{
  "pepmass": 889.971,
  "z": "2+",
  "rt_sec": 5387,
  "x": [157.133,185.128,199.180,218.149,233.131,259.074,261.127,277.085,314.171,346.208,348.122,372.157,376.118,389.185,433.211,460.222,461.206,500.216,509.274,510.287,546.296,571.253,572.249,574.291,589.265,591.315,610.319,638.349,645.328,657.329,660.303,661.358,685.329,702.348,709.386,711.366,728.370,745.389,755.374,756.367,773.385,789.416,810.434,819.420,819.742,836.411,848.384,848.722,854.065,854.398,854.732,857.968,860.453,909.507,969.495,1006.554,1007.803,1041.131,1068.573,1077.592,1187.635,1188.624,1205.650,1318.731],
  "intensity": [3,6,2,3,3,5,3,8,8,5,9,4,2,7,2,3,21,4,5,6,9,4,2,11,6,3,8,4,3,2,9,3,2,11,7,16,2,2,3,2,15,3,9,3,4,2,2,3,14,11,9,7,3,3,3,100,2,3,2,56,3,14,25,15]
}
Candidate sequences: {"LAEM[Oxidation]LQAPVVTTYQAK": "99%"}
Mods: oxidation on M4
Chemical formula: C79H131N19O25S
Calculated monoisotopic mass: 1777.9284 Da
Explained intensity: 78%
Bonds covered: 13 of 15
From protein: Glyoxylate carboligase (ABID13_002831, A0AA41K554)
Residues whose order the peaks leave open: L1-A2, A15-K16
Peaks accounted for: a2 = 157.133, b2 = 185.128, y2 = 218.149, M[Oxidation]L-CO internal = 233.131, EM[Oxidation]-H2O internal = 259.074, M[Oxidation]L internal = 261.127, EM[Oxidation] internal = 277.085, b3 = 314.171, y3 = 346.208, AEM[Oxidation] internal = 348.122, M[Oxidation]LQ internal = 389.185, a4 = 433.211, M[Oxidation]LQA internal = 460.222, b4 = 461.206, y4 = 509.274, a5 = 546.296, b5 = 574.291, y5 = 610.319, b6-CH4SO = 638.349, PVVTTY internal = 661.358, b6 = 702.348, b7-CH4SO = 709.386, y6 = 711.366, a7 = 745.389, b7-H2O = 755.374, b7 = 773.385, y7 = 810.434, p-CH4SO(2+) = 857.968, y8 = 909.507, y9 = 1006.554, b10 = 1068.573, y10 = 1077.592, y11-H2O = 1187.635, y11-NH3 = 1188.624, y11 = 1205.650, y12 = 1318.731

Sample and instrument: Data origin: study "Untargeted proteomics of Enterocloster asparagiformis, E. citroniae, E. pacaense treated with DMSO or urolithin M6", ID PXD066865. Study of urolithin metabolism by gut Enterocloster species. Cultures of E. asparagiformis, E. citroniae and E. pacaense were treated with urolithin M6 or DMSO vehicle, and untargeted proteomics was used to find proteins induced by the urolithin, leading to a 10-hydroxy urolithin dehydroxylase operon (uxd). Digest: trypsin. Acquisition instrument: Orbitrap Fusion.